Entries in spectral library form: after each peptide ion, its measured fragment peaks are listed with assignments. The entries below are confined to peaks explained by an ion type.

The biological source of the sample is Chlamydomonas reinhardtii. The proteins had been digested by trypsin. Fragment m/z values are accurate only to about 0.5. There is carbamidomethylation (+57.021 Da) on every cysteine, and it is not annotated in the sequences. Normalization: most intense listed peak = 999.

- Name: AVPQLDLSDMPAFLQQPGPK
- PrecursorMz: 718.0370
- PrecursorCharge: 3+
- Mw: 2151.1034
m/z,rel. int.,annotation
398.3,285,y(4)
509.4,79,b(5)
526.3,215,y(5)
541.9,389,y(10)^2
620.1,92,b(12)^2
654.4,450,y(6)
655.4,223,y(6) 13C
665.0,299,y(12)^2
693.1,302,b(13)^2
699.6,999,y(13)-H2O^2
708.5,142,y(13)^2
737.5,130,b(7)
750.1,155,b(14)^2
765.1,80,y(14)^2
767.5,240,y(7)
768.5,98,y(7) 13C
879.1,101,y(16)^2
896.6,73,y(8)-H2O
914.5,147,y(8)
939.5,107,b(9)
940.7,72,b(9) 13C
991.7,274,y(18)^2
1070.6,212,b(10)
1071.6,106,b(10) 13C
1082.6,91,y(10)
//
Certainty: 99%